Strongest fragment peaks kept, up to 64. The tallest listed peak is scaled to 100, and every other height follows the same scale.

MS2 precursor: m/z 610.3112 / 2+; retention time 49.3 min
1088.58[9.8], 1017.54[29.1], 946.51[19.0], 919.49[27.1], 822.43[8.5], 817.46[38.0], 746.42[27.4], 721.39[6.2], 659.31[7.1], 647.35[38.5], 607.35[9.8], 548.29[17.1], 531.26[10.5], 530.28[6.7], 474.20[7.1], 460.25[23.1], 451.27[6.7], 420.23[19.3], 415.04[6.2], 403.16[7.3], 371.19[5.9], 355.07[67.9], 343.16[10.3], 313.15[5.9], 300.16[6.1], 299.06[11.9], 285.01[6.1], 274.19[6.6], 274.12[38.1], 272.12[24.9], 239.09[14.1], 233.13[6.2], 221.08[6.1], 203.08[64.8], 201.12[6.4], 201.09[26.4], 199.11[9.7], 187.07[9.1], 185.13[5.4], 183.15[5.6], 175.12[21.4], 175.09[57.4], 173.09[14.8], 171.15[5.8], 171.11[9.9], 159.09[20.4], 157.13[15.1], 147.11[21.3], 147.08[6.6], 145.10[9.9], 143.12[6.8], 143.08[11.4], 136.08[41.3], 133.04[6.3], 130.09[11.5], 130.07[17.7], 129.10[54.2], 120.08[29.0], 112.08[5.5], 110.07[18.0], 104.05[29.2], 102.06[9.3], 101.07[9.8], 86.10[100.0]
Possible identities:
- MAAEAVVQC[+57.0215]IK (99%)
Modified residues: carbamidomethylation on C9; Formula: C51H90N14O16S2; Theoretical neutral mass: 1218.6101 Da; Precursor mass error: -1.8 ppm; Share of listed intensity explained: 62%; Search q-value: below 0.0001; Source protein: Geranylgeranyl diphosphate reductase, chloroplastic (GGR, D7FRX5); Residues: 353-363; Observed mass: 1218.608 Da; Order taken from the database: C9-I10
Fragment annotation: 86.10 is imm L/I; 203.08 is b2; 175.09 is a2; 129.10 is y1-18; 647.35 is y5; 274.12 is b3; 817.46 is y7; 104.05 is imm M; 1017.54 is y9; 746.42 is y6; 201.09 is internal-AE; 272.12 is internal-AAE; 147.11 is y1; 420.23 is y3; 946.51 is y8; 548.29 is y4; 173.09 is internal-AE-28; 130.09 is y1-17; 143.08 is internal-AA; 531.26 is y4-17; 343.16 is internal-AAEA; 171.11 is internal-AV; 1088.58 is y10; 101.07 is imm Q; 102.06 is imm E; 403.16 is b4; 474.20 is b5; 143.12 is internal-AV-28; 530.28 is y4-18; 133.04 is imm C(cam); 371.19 is internal-AEAV
Looks chimeric with: ADIPTNPSLYK [z=2] - 187.07 is b2; 300.16 is b3; 607.35 is y5; 721.39 is y6; 822.43 is y7; 919.49 is y8

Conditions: The biological source of the sample is Ectocarpus siliculosus. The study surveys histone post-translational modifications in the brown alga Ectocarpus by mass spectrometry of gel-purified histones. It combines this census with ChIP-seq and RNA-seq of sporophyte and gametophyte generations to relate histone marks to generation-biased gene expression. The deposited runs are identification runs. Sample details: strain: Ec32; material: histones from isolated nuclei; extract: acid-extracted histones, SDS-PAGE gel band, protease digest. The digest was prepared with trypsin. The spectra come from Q Exactive HF-X, and fragmentation was by HCD.